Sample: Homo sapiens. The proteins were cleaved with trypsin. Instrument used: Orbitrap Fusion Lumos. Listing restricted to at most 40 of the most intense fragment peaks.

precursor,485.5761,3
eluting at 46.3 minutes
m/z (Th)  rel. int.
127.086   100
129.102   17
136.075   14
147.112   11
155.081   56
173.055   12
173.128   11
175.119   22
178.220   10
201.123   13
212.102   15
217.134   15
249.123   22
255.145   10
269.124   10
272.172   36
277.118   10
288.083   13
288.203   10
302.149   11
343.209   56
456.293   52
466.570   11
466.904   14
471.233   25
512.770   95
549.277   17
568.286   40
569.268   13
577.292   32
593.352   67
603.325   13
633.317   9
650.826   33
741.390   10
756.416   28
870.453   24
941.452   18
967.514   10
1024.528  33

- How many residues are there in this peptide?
  Length: 13 residues.

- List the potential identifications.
  GPFEGPNYHIAPR
Match probability: 99%

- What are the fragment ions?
  a2 (127.086) | immonium Y (136.075) | b2 (155.081) | y1 (175.119) | int. PN (212.102) | int. FE-CO (249.123) | y2-NH3 (255.145) | int. GPN (269.124) | y2 (272.172) | int. FE (277.118) | b3 (302.149) | y3 (343.209) | y4 (456.293) | y12³⁺ (466.570) | y12³⁺ 13C (466.904) | y9²⁺ (512.770) | y10-H2O²⁺ (568.286) | y10²⁺ (577.292) | y5 (593.352) | y11²⁺ (650.826) | y6 (756.416) | y7 (870.453) | y8 (967.514) | y9 (1024.528)